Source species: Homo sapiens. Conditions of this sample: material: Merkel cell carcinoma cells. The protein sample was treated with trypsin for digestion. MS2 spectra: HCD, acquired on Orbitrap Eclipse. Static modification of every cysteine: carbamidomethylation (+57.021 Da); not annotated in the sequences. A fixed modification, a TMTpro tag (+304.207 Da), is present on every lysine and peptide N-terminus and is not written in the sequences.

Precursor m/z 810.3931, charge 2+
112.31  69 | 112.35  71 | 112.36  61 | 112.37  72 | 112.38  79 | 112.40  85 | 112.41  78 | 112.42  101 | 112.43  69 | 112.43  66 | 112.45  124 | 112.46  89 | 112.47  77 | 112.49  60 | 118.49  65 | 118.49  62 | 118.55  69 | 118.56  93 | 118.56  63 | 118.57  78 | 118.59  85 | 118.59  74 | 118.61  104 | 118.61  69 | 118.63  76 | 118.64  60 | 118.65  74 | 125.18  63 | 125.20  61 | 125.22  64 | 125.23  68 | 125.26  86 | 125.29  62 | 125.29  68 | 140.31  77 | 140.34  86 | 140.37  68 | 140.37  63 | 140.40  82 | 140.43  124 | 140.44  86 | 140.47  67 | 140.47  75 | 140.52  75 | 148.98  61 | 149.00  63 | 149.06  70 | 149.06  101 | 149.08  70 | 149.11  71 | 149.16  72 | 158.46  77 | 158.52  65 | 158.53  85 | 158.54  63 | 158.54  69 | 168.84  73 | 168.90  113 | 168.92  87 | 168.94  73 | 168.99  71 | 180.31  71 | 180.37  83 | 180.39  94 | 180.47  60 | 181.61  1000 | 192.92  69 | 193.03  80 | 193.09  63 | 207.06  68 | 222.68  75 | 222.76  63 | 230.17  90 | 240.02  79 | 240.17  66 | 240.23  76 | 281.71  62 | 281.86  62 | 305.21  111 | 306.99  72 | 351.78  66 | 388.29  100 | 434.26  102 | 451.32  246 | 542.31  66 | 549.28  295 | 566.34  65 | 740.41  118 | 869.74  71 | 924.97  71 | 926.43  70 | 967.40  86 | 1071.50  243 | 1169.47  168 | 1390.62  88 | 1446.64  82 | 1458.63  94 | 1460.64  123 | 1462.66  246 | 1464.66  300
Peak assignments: cleaved tag 305.21, b(1)+ 434.26, y(1)+ 451.32, b(2)+ 549.28, y(2)+ 566.34, y(4)+ 740.41, b(6)+ 967.40, y(7)+ 1071.50, b(8)+ 1169.47
Leading candidate: EDGCNSSDK
Assignment confidence: 90%
Lower-ranked matches: -
Mods: only the fixed ones
Molecular formula: C52[13C]14H108N14[15N]4O26S
Share of listed intensity explained: 15%
Backbone bonds with an ion: 6 of 8
Protein match: Transcriptional regulator ATRX (ATRX, P46100)
Protein positions: 1119-1127
Species: Homo sapiens
Measured neutral mass: 1618.772 Da